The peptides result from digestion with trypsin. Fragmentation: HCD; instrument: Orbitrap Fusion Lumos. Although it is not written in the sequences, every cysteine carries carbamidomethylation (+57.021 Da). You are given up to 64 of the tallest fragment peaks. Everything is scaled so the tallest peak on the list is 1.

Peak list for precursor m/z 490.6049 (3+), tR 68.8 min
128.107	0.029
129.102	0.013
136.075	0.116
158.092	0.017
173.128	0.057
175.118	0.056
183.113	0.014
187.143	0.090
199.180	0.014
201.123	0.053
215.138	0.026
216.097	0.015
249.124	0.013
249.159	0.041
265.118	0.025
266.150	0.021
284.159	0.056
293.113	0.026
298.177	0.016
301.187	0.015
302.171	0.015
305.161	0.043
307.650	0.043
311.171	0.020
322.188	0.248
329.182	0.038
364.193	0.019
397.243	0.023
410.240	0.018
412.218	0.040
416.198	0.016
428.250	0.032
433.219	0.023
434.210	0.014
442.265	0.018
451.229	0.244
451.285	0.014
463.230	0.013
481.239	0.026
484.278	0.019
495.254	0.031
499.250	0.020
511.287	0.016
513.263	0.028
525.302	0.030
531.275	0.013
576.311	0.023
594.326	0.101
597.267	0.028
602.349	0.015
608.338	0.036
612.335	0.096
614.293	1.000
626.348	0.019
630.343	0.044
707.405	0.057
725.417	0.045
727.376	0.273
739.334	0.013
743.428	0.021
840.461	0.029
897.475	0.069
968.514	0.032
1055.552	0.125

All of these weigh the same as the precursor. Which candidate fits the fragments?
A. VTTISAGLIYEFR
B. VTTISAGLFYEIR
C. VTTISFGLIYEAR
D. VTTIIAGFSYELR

A fits best.

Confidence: 99%
Peak annotations:
136.075	Y immonium
158.092	y(1)-NH3
173.128	a(2)
175.118	y(1)
183.113	b(2)-H2O
187.143	internal TI-CO
201.123	b(2)
215.138	internal TI
216.097	internal SAG
265.118	internal YE-CO
284.159	b(3)-H2O
293.113	internal YE
302.171	b(3)
305.161	y(2)-NH3
307.650	y(4)++
322.188	y(2)
329.182	internal ISAG
364.193	y(5)++
397.243	b(4)-H2O
412.218	y(6)-NH3++
433.219	y(3)-H2O
451.229	y(3)
484.278	b(5)-H2O
576.311	y(10)-NH3++
597.267	y(4)-NH3
602.349	a(7)
612.335	b(7)-H2O
614.293	y(4)
630.343	b(7)
725.417	b(8)-H2O
727.376	y(5)
743.428	b(8)
840.461	y(6)
897.475	y(7)
968.514	y(8)
1055.552	y(9)